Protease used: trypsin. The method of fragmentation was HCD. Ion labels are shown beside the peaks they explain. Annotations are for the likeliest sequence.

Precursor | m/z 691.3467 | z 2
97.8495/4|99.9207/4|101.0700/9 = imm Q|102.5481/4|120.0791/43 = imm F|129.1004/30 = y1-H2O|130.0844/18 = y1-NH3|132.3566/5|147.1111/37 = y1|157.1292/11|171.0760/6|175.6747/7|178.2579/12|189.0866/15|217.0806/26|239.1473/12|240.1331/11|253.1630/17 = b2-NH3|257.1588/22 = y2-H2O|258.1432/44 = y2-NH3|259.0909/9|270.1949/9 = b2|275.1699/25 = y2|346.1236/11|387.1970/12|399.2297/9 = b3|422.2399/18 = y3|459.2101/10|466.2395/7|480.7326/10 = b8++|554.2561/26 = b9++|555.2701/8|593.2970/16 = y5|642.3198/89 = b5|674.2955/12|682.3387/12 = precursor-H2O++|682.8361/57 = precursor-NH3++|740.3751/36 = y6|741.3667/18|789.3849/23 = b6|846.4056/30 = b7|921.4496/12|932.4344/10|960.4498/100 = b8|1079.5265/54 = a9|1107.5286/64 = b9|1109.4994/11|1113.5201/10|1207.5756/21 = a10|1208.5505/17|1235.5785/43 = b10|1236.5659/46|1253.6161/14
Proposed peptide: IREQDFGNFQK - 0.99
Modifications: none | Molecular formula: C61H92N18O19 | Monoisotopic mass: 1380.6786 Da | Precursor error: +0.2 ppm | Matched intensity: 73% | Backbone bonds with an ion: 8 of 10 | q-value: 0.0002